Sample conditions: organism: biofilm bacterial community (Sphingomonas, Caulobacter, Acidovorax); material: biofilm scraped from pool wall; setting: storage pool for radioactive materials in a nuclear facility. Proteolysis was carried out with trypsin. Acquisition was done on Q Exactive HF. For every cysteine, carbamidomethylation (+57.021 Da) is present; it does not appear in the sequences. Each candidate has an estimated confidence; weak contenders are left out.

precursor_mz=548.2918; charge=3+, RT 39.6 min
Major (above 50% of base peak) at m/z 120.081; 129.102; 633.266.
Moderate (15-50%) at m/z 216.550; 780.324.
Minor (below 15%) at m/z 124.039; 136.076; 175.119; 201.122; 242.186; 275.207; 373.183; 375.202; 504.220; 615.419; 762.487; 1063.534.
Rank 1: RTDMEFTFVQLKK (confident)
PTMs: none | Formula: C74H119N19O21S | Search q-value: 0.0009 | Measured neutral mass: 1641.854 Da | Order not fixed by the main ion series: R1-D3, V9-L11
Matched peaks: 120.081 = immonium F, 633.266 = b5, 129.102 = y1-H2O, 780.324 = b6, 373.183 = b3, 762.487 = y6, 375.202 = internal FVQ, 504.220 = b4, 275.207 = y2, 242.186 = internal LK, 615.419 = y5